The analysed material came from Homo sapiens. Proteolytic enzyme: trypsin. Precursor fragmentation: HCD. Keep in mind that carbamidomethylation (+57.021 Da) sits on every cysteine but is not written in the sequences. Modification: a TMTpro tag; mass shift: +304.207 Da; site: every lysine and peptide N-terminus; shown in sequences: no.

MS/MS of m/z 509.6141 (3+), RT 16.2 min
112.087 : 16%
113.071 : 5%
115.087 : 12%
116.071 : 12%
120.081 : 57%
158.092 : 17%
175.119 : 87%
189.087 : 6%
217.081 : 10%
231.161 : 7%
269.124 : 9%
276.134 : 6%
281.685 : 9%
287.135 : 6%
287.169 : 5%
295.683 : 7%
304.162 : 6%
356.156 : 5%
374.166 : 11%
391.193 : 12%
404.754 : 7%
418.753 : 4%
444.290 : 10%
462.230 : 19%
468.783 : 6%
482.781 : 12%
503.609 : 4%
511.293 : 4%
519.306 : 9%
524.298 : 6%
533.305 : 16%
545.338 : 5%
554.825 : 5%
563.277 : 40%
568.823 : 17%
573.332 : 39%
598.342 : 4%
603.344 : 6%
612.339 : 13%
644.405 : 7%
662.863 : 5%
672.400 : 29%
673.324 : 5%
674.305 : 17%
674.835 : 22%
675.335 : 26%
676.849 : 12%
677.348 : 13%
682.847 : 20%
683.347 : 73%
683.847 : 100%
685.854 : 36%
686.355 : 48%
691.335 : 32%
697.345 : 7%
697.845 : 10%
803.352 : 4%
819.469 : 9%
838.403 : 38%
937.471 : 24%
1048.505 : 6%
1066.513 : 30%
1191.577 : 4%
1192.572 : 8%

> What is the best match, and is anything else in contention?
REVFQTASER
How sure: firm, 99%
Alternatives: none found

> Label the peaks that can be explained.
[(175.119, "y1"), (120.081, "immonium F"), (563.277, "y5"), (573.332, "b2-NH3"), (838.403, "y7"), (691.335, "y6"), (1066.513, "y9"), (672.400, "b3-NH3"), (937.471, "y8"), (462.230, "y4"), (158.092, "y1-NH3"), (568.823, "b7²⁺"), (674.305, "y6-NH3"), (112.087, "immonium R-NH3"), (533.305, "b6²⁺"), (612.339, "b8²⁺"), (391.193, "y3"), (482.781, "b5²⁺"), (374.166, "y3-NH3"), (217.081, "SE internal"), (819.469, "b4-NH3"), (295.683, "b2²⁺"), (231.161, "b1²⁺"), (287.135, "y2-NH3"), (276.134, "FQ internal"), (524.298, "b6-H2O²⁺"), (1048.505, "y9-H2O"), (189.087, "SE-CO internal"), (304.162, "y2"), (673.324, "y6-H2O"), (287.169, "b2-NH3²⁺"), (503.609, "precursor-H2O³⁺"), (418.753, "b4²⁺")]